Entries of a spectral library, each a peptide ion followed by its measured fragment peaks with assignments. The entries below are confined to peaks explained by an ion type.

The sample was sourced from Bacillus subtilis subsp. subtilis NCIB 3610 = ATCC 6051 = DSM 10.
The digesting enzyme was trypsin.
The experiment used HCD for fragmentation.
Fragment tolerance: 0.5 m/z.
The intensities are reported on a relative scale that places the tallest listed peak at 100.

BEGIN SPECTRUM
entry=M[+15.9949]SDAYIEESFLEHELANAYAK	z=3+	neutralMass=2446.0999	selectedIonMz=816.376
207.12 Th / 42 (a2)
218.14 Th / 44 (y2)
235.15 Th / 100 (b2)
350.08 Th / 81 (b3)
381.09 Th / 50 (y3)
421.05 Th / 59 (b4)
566.02 Th / 36 (y5 or b5-H2O)
808.21 Th / 41 (b7-H2O)
876.22 Th / 95 (y15++)
932.62 Th / 45 (y16++ or b16-H2O++)
1016.58 Th / 39 (y9)
END SPECTRUM
Chance of being right: 0.99

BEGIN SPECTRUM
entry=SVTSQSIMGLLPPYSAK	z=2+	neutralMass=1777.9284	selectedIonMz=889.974
201.20 Th / 5 (y2-NH3)
270.11 Th / 7 (b3-H2O)
305.29 Th / 5 (y3)
357.10 Th / 6 (b4-H2O)
468.12 Th / 4 (y4)
485.09 Th / 4 (b5-H2O)
565.18 Th / 10 (y5)
566.29 Th / 4 (y5 M+1)
572.24 Th / 5 (b6-H2O)
644.30 Th / 7 (y6-H2O)
662.42 Th / 100 (y6)
775.35 Th / 11 (y7)
945.48 Th / 14 (y9)
946.47 Th / 5 (y9 M+1)
1076.57 Th / 20 (y10)
1077.67 Th / 6 (y10 M+1)
1189.52 Th / 3 (y11)
END SPECTRUM
Chance of being right: 0.99

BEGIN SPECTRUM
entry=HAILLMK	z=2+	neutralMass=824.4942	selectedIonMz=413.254
209.12 Th / 71 (b2)
260.10 Th / 8 (y2-H2O)
278.15 Th / 45 (y2)
294.18 Th / 4 (a3)
304.16 Th / 25 (b3-H2O)
322.18 Th / 54 (b3)
340.17 Th / 13 (b6++)
391.22 Th / 15 (y3)
435.20 Th / 100 (b4)
436.14 Th / 16 (b4 M+1)
504.25 Th / 12 (y4)
548.28 Th / 75 (b5)
549.19 Th / 14 (b5 M+1)
617.26 Th / 23 (y5)
618.34 Th / 4 (y5 M+1)
679.33 Th / 12 (b6)
688.28 Th / 34 (y6)
689.28 Th / 9 (y6 M+1)
END SPECTRUM
Chance of being right: 0.99